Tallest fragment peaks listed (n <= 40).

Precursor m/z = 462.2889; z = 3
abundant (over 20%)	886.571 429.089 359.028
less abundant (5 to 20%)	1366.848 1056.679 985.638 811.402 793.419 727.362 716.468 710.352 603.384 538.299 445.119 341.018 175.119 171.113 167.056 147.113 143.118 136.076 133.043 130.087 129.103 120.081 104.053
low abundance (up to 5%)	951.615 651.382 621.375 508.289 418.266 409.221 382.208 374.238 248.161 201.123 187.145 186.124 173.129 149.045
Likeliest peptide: QTVAVGIIK(cam)AVTK, 90%
Mods: carbamidomethylation on K9
Formula: C62H113N17O18
Monoisotopic mass: 1383.8450 Da
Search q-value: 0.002
Explained peaks:
129.103 → y1-H2O+
130.087 → y1-NH3+
147.113 → y1+
201.123 → y4-NH3++
248.161 → y2+
382.208 → b4-H2O+
418.266 → y4+
538.299 → b6-H2O+
603.384 → y5+
651.382 → b7-H2O+
716.468 → y6+
886.571 → y8+
985.638 → y9+
1056.679 → y10+

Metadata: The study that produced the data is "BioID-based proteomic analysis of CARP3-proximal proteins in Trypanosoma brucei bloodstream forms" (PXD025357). The sample material stems from Trypanosoma brucei. The sample: material: cells; time: bloodstream form. For digestion, trypsin was used. Instrument used: Q Exactive. Processing: isotope clusters collapsed and converted to charge 1; other peaks left as measured.